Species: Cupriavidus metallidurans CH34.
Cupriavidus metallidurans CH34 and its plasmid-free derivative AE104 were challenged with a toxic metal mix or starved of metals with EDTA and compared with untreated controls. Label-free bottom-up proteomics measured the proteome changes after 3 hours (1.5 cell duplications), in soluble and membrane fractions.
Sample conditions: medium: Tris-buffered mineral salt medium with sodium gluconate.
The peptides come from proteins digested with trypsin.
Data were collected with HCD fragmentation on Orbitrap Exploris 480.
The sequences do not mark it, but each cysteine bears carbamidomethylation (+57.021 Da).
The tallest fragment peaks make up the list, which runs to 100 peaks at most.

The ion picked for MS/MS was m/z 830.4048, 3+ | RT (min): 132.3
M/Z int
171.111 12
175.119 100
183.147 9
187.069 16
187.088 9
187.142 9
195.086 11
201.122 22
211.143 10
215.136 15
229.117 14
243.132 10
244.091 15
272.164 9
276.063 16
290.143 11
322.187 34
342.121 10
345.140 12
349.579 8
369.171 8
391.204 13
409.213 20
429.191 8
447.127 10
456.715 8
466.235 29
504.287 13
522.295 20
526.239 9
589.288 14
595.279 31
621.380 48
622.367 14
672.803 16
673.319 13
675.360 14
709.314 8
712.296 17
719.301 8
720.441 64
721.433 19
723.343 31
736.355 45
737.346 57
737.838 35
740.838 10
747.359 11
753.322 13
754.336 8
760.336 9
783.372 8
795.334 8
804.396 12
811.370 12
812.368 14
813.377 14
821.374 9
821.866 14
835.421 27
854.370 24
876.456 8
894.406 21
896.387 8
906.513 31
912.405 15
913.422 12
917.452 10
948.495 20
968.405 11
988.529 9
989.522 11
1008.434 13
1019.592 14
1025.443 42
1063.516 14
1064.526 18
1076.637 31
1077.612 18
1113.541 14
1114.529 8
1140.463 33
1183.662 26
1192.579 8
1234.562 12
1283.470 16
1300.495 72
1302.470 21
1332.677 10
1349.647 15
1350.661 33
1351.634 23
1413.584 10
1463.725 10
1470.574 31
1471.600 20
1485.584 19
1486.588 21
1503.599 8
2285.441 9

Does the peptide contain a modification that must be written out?
No, none.

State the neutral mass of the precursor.
Neutral mass = 3 × (m/z − 1.00728) = 2488.193 Da.

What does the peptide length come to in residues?
22 residues.

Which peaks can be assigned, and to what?
y1 175.119, y11 1300.495, b7 720.441, b6 621.380, y9 1025.443, b3 322.187, y10 1140.463, y5 595.279, y6 723.343, b8 906.513, b10 1076.637, y13 1470.574, y4 466.235, y7 854.370, b5 522.295, b4 409.213, y11-NH3 1283.470, b9 1019.592, b12++ 675.360, b4-H2O 391.204, b5-H2O 504.287, y9-NH3 1008.434, y8 968.405, y12 1413.584, internal CDGN 447.127

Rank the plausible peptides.
ALHSLVVWLGICDGNMQEGSFR
Reliability: near certain, 99%
Looks chimeric with: GHM[+15.9949]IADAVTIIGTQDIVFGEIDR [z=3] - b2 195.086, y2 290.143, b3 342.121, b5 526.239, y5 589.288, y6 736.355, b8 811.370, y7 835.421